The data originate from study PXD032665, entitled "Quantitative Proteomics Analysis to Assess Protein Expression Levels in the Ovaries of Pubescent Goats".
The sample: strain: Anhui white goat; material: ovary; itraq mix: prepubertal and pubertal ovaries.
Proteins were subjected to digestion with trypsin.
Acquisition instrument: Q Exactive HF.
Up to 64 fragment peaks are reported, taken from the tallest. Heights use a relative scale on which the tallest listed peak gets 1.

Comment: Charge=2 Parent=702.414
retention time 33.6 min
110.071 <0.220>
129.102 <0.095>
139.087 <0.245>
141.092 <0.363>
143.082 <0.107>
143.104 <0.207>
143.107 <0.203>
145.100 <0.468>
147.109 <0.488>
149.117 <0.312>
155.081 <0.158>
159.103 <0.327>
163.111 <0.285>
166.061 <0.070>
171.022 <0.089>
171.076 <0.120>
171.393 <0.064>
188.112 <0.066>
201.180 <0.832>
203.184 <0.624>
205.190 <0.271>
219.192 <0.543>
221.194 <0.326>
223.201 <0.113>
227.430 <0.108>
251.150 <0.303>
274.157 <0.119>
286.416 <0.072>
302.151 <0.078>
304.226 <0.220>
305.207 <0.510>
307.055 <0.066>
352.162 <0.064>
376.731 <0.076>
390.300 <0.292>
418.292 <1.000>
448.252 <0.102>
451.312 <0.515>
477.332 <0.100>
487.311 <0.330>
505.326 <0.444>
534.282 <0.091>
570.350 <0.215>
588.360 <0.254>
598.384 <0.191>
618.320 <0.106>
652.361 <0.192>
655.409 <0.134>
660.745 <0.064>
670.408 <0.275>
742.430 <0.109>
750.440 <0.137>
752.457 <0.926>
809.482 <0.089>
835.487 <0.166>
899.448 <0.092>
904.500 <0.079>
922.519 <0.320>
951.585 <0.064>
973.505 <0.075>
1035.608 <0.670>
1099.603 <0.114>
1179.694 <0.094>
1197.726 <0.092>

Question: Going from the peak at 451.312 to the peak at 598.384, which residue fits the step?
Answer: The two peaks differ by 147.072; this matches phenylalanine (F), residue mass 147.068.

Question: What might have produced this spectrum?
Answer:
* (itraq8)-ISM(ox)PGFK(itraq8): secure, 99%

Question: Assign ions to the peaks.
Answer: 418.292 (b1), 752.457 (y4), 451.312 (y1), 505.326 (b2), 487.311 (b2-H2O), 922.519 (y6-CH4SO), 390.300 (a1), 670.408 (precursor-CH4SO++), 588.360 (b3-CH4SO), 652.361 (b3), 598.384 (y2), 655.409 (y3), 477.332 (a2), 302.151 (internal PGF), 376.731 (y4++)